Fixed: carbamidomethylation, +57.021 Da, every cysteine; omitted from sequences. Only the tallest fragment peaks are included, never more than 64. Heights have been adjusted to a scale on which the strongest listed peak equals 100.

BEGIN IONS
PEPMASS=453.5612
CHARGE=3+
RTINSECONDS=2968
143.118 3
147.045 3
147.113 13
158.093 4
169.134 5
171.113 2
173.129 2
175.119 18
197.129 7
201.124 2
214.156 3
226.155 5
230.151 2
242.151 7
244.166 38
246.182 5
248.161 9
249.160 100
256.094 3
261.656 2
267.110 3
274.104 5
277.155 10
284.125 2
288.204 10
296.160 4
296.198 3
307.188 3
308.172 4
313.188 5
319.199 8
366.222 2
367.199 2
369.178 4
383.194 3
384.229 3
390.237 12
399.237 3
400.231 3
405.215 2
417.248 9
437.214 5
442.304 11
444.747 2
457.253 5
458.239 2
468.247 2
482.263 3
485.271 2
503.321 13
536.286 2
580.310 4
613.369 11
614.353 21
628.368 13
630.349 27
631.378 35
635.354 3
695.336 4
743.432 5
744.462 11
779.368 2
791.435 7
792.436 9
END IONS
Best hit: AVHELNDYEIR 90%
Elemental formula: C59H91N17O20 | Calculated mass: 1357.6626 Da | Bonds covered: 8 of 10 | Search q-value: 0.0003 | Measured neutral mass: 1357.662 Da | Order taken from the database: A1-V2, L5-N6
What each peak is: 175.12 y1, 288.20 y2, 417.25 y3, 580.31 y4, 695.34 y5, 171.11 b2, 308.17 b3, 437.21 b4, 779.37 b7, 158.09 y1-NH3, 399.24 y3-H2O, 143.12 a2
Probable second peptide in the scan: YIQLAATK (2+, m/z 454.27): 147.11 y1, 248.16 y2, 277.16 b2, 319.20 y3, 390.24 y4, 405.22 b3, 503.32 y5, 631.38 y6, 744.46 y7

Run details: In terms of species, the sample is from Bombyx mori. Sample details: material: whole animal; time: pupa, day 3 post-pupation; stage: pupa. The digest was prepared with trypsin. Mass spectrometer Orbitrap Exploris 480, fragmentation HCD.